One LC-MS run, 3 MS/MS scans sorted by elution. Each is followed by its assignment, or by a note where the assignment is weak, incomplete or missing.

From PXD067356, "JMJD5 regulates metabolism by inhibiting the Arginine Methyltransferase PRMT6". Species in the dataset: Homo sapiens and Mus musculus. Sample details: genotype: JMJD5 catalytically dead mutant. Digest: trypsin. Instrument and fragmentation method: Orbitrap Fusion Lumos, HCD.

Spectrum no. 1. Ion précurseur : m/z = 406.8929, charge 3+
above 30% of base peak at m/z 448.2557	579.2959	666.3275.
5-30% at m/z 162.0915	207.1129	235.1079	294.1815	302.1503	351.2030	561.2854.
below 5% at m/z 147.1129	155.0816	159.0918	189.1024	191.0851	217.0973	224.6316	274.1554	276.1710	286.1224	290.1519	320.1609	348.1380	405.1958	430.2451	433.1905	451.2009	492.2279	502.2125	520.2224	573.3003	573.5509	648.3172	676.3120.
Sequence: no reliable match
Several fragments fit a peptide of similar m/z: FSMPGFK [z=2] - 147.1129 y1+ | 235.1079 b2+ | 294.1815 y2+ | 351.2030 y3+ | 448.2557 y4+ | 520.2224 b5+ | 579.2959 y5+ | 666.3275 y6+

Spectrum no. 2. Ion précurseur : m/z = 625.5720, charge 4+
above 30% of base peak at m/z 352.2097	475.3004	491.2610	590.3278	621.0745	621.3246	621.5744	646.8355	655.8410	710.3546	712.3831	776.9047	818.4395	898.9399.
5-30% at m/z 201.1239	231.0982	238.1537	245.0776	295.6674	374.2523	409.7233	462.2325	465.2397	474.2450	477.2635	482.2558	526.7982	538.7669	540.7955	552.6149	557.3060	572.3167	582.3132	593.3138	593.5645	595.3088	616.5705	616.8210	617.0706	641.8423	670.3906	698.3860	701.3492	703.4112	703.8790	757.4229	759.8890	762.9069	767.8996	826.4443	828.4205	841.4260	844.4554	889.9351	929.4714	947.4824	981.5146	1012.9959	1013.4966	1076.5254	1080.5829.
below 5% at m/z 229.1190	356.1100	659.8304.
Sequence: ERLASLSSHVTELEEDLDTARK
Estimated confidence: 99%
Not ruled out: none
Calculated monoisotopic mass: 2498.2613 Da | Share of listed intensity explained: 93% | Stretches of unproven order: R2-S5, A20-K22
Peak labels: 590.3278 y5+ | 655.8410 b12++ | 898.9399 b16++ | 776.9047 b14++ | 621.3246 prec-NH3++++ | 712.3831 b13++ | 475.3004 y4+ | 621.5744 prec-NH3++++ M+1 | 621.0745 prec-H2O++++ | 491.2610 b9++ | 710.3546 y12++ | 818.4395 y7+ | 352.2097 y6++ | 646.8355 b12-H2O++ | 703.4112 y6+ | 844.4554 b8+ | 540.7955 b10++ | 947.4824 y8+ | 841.4260 b15++ | 759.8890 y13++ | 889.9351 b16-H2O++ | 409.7233 y7++ | 238.1537 y4++ | 474.2450 y8++ | 374.2523 y3+ | 1080.5829 b10+ | 482.2558 b9-H2O++ | 295.6674 y5++ | 593.5645 y21++++ M+1 | 552.6149 y14+++ | 981.5146 b9+ | 582.3132 b11-H2O++ | 757.4229 b7+ | 670.3906 b6+ | 1076.5254 y9+ | 595.3088 y10++ | 767.8996 b14-H2O++ | 465.2397 y8-H2O++ | 572.3167 y5-H2O+ | 826.4443 b8-H2O+ | 1013.4966 b18++ M+1 | 201.1239 SL internal | 828.4205 y14++ | 557.3060 b5+ | 593.3138 y21++++ | 701.3492 y12-H2O++ | 929.4714 y8-H2O+ | 231.0982 TE internal | 1012.9959 b18++ | 245.0776 ED internal | 538.7669 y9++ | 659.8304 y11++ | 229.1190 DL internal

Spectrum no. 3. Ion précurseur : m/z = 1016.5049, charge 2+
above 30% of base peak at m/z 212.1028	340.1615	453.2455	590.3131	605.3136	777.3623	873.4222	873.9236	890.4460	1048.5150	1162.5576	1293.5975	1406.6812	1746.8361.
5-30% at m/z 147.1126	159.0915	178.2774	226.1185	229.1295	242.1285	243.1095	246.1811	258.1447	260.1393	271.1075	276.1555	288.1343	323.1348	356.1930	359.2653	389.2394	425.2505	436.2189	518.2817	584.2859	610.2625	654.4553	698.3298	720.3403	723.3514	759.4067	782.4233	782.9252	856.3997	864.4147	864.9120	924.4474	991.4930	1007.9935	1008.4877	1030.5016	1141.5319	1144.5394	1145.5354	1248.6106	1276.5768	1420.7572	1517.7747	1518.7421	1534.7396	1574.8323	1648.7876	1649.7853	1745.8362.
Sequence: QENSGPPENYDFPVVIVK
Estimated confidence: 35%
Not ruled out: none
Peak labels: 147.1126 y1+ | 1008.4877 prec-NH3++ M+1 | 1007.9935 prec-NH3++ | 359.2653 y3+ | 654.4553 y6+ | 246.1811 y2+
Probably mixed in: WTPNQLMNGTLGDSELEK [z=2] - 276.1555 y2+ | 288.1343 b2+ | 389.2394 y3+ | 518.2817 y4+ | 605.3136 y5+ | 720.3403 y6+ | 777.3623 y7+ | 890.4460 y8+ | 991.4930 y9+ | 1048.5150 y10+ | 1162.5576 y11+ | 1293.5975 y12+ | 1406.6812 y13+ | 1534.7396 y14+ | 1648.7876 y15+ | 1745.8362 y16+